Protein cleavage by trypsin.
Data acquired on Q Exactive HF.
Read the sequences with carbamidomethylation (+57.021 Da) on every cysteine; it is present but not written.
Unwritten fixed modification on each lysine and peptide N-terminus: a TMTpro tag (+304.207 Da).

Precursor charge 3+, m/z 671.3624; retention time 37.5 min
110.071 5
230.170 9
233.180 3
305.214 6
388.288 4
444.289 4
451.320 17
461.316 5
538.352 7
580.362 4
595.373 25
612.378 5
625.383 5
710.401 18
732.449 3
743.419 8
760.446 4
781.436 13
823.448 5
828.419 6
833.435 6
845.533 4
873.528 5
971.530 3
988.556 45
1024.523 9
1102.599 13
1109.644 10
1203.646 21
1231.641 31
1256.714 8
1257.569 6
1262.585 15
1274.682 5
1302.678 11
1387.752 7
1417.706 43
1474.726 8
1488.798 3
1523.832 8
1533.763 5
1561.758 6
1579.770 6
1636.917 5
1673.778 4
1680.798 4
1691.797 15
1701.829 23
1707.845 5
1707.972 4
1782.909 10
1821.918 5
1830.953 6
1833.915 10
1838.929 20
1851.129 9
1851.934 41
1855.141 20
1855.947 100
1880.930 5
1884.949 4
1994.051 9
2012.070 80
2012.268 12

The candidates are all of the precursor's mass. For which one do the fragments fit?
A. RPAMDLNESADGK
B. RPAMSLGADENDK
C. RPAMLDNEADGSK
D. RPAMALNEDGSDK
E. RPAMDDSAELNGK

C, namely RPAMLDNEADGSK. For the b and y ions, the match counts are 9 for A, 5 for B, 16 for C, 6 for D and 4 for E.

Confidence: 99%
Annotated peaks: 305.214: whole tag | 451.320: y1 | 461.316: b1 | 538.352: y2 | 595.373: y3 | 612.378: b3-NH3 | 710.401: y4 | 732.449: a4 | 743.419: b4-NH3 | 760.446: b4 | 781.436: y5 | 845.533: a5 | 873.528: b5 | 971.530: b6-NH3 | 988.556: b6 | 1024.523: y7 | 1102.599: b7 | 1203.646: a8 | 1231.641: b8 | 1274.682: a9 | 1302.678: b9 | 1417.706: b10 | 1474.726: b11 | 1533.763: y12-H2O | 1561.758: b12 | 2012.070: precursor